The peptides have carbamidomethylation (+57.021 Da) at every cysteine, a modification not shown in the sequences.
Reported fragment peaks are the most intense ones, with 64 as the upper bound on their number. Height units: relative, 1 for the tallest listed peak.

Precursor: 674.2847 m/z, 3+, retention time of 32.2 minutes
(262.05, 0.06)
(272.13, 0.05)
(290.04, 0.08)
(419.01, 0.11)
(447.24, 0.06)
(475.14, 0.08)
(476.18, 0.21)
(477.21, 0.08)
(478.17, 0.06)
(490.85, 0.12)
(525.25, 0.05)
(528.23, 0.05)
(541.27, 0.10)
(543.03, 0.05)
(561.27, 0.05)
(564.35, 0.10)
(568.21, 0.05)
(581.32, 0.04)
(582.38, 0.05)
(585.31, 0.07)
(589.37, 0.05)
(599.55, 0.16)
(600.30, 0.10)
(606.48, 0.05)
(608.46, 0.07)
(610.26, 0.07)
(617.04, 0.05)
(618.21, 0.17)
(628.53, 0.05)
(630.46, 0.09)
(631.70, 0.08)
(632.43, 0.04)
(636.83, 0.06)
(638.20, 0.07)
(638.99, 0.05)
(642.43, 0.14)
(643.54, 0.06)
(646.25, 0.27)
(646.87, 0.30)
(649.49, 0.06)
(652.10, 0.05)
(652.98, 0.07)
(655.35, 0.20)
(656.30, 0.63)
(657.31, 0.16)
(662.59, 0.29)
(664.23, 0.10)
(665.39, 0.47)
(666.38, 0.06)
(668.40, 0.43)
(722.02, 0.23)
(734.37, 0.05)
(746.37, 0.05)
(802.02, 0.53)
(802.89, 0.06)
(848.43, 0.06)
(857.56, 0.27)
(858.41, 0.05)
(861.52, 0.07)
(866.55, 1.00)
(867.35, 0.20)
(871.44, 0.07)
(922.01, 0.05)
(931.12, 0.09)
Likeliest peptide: CEECDEAFSFKSNLER (99%)
PTMs: only the fixed ones
Molecular formula: C83H125N23O32S2
Calculated mass: 2019.8302 Da
Precursor mass error: +1.0 ppm
Matched intensity: 41%
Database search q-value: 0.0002
Precursor neutral mass: 2019.832 Da
Stretches of unproven order: E6-A7, S9-F10, S12-R16
Annotated peaks: 618.21 -> y5 | 746.37 -> y6 | 490.85 -> y8++ | 564.35 -> y9++ | 664.23 -> y11++ | 722.02 -> y12++ | 802.02 -> y13++ | 866.55 -> y14++ | 931.12 -> y15++ | 290.04 -> b2 | 419.01 -> b3 | 655.35 -> y11-H2O++ | 857.56 -> y14-H2O++ | 272.13 -> b2-H2O | 262.05 -> a2 | 668.40 -> precursor-H2O+++

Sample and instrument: Spectra from Orbitrap Fusion ETD, fragmentation method CID. Fragment tolerance: 0.5 m/z. Source: synthetic peptides.